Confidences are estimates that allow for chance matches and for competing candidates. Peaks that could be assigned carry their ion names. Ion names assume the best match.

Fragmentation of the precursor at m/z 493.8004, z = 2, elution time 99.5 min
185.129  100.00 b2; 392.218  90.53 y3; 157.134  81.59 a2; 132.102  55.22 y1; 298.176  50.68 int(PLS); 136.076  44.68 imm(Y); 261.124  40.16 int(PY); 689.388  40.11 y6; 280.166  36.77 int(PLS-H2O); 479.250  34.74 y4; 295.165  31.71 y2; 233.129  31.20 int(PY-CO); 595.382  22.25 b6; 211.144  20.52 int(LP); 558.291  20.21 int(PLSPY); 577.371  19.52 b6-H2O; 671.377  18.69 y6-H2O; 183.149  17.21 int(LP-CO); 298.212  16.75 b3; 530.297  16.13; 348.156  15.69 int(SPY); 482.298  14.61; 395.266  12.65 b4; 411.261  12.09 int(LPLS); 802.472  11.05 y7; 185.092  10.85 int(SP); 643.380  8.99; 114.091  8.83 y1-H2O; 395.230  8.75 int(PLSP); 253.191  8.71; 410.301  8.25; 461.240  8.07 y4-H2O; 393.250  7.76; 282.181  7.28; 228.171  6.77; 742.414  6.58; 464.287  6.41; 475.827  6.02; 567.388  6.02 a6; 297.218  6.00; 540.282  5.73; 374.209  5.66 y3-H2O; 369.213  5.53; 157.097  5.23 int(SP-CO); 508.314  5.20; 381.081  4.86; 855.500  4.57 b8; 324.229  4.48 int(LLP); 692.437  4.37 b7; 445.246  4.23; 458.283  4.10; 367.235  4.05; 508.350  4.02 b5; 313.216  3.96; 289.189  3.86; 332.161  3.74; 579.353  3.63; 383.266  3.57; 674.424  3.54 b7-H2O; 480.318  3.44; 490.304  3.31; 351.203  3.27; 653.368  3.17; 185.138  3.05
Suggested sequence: ALLPLSPYL (prob. 99%)
Modifications: none
Calculated monoisotopic mass: 985.5848 Da
Bond coverage: 7 of 8
From protein: V-set domain-containing T-cell activation inhibitor 1 (VTCN1, Q7Z7D3)
Residues: 271-279
Order not shown by the fragments: A1-L2

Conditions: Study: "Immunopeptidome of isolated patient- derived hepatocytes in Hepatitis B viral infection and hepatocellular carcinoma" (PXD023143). The sample under study is from Homo sapiens. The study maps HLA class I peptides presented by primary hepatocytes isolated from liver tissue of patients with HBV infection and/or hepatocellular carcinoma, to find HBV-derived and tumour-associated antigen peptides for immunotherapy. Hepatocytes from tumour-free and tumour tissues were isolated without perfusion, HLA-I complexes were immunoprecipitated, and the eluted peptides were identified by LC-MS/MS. Recorded for this sample: extract: HLA-I bound peptides (immunoprecipitation). Proteolytic digestion was not part of the sample preparation. Instrument: Orbitrap Fusion Lumos; fragmentation: HCD.